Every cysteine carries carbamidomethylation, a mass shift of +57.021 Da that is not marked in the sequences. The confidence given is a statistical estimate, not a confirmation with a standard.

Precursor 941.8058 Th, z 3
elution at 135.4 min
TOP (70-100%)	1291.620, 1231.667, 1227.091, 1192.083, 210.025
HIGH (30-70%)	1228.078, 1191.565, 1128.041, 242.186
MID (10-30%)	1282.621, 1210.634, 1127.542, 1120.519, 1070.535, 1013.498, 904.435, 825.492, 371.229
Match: LKEAGADINTGEDWIELDMHGKRPK 90%
Theoretical neutral mass: 2822.4021 Da
Precursor error: -2.3 ppm
Share of listed intensity explained: 49%
Cleavages seen: 7 of 24
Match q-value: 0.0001
Protein: UDP-N-acetylglucosamine 1-carboxyvinyltransferase (murA, Q88P88)
Taxon: Pseudomonas putida
Observed mass: 2822.396 Da
Order not shown by the fragments: L1-K2, G5-A6, D7-I8, N9-G11, E12-I15, E16-K25
Fragment ions: 1210.634 is y10, 1013.498 is y17^2, 1127.542 is y19^2, 1191.565 is y21^2, 1227.091 is y22^2, 1291.620 is y23^2, 242.186 is b2, 371.229 is b3, 1070.535 is b11, 1282.621 is y23-H2O^2

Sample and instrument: The biological source of the sample is Pseudomonas putida KT2440. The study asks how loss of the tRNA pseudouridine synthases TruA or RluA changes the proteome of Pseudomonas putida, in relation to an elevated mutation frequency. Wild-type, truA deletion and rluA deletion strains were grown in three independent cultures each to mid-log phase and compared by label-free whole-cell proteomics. The digestion used trypsin. Instrument of acquisition: LTQ Orbitrap XL.